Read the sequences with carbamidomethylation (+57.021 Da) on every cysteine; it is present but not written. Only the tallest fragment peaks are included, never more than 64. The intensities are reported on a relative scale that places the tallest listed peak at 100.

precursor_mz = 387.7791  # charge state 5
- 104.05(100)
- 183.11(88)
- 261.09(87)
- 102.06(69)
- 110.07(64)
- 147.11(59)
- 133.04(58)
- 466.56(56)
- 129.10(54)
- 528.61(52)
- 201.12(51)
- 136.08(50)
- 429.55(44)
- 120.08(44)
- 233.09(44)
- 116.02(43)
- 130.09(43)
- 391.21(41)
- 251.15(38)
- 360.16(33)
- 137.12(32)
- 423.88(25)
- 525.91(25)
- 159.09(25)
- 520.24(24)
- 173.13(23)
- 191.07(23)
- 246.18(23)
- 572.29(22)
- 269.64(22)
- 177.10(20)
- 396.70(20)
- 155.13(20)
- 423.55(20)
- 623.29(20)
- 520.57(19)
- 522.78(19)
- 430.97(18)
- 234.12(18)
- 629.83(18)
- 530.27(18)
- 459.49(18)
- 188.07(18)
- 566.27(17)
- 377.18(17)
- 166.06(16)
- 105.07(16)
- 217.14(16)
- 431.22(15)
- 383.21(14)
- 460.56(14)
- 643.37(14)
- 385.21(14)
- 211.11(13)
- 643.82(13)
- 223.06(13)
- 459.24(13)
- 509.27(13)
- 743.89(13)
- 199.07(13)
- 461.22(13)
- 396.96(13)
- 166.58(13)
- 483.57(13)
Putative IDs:
#1 MEVCEN(deam)HQHWHTVVK (prob. 65%)
#2 MEVCENHQ(deam)HWHTVVK (prob. 35%)
The fragments leave the site open.
Protein match: Amyloid beta precursor like protein 2 (APLP2, Q06481)
Protein positions: 157-171
Species: Homo sapiens
Precursor neutral mass: 1933.859 Da
Ion assignments for the first candidate: imm. E at 102.06 | imm. M at 104.05 | imm. H at 110.07 | y1-H2O at 129.10 | y1-NH3 at 130.09 | imm. C(cam) at 133.04 | y1 at 147.11 | imm. W at 159.09 | y3(2+) at 173.13 | a2 at 233.09 | y2 at 246.18 | b2 at 261.09 | b3 at 360.16 | y9(3+) at 391.21 | y10(3+) at 429.55 | y8-NH3(2+) at 509.27 | y12(3+) at 525.91 | y10(2+) at 643.82

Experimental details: Organism: Homo sapiens. Sample conditions: material: prostate tissue (FFPE); method: Super-SILAC spike-in, Q Exactive; extract: whole cell protein extract, FASP, SAX fractionated. Digestion was done with trypsin. The spectra were recorded with HCD fragmentation.